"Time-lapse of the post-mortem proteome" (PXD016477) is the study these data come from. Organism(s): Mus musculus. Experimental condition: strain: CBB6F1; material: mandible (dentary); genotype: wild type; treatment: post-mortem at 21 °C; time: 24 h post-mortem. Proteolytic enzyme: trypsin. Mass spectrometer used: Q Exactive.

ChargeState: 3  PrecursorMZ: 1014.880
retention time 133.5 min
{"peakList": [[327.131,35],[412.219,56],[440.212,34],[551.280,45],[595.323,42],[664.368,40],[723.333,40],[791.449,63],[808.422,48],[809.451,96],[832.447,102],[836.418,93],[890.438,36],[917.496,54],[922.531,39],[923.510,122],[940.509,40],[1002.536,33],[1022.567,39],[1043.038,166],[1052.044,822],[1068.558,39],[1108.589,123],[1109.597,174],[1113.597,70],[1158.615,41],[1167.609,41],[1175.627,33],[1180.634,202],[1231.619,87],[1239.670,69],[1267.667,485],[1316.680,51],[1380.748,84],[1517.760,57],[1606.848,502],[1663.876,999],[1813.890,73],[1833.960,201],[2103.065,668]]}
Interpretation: AGGVQTVTLIPGDGIGPEISASVMKIFDAAK - highly likely
Modified residues: none; Elemental formula: C135H224N34O43S; Cleavages seen: 13 of 30; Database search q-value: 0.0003; Source protein: Isocitrate dehydrogenase [NAD] subunit alpha, mitochondrial (Idh3a, Q9D6R2); Position in protein: 28-58; Species: Mus musculus; Specificity: one end was not made by the enzyme
Peak assignments: 1663.88: y16 | 1052.04: y21++ | 2103.07: y21 | 1606.85: y15 | 1267.67: y12 | 1180.63: y11 | 1833.96: y18 | 1109.60: y10 | 1043.04: y21-H2O++ | 1108.59: y22++ | 923.51: y8 | 832.45: y16++ | 809.45: b9-H2O | 1380.75: y13 | 917.50: y18++ | 551.28: y5 | 595.32: b7-H2O | 664.37: y6 | 1022.57: y9 | 922.53: b10-H2O | 327.13: int(PGDG) | 440.21: int(PGDGI)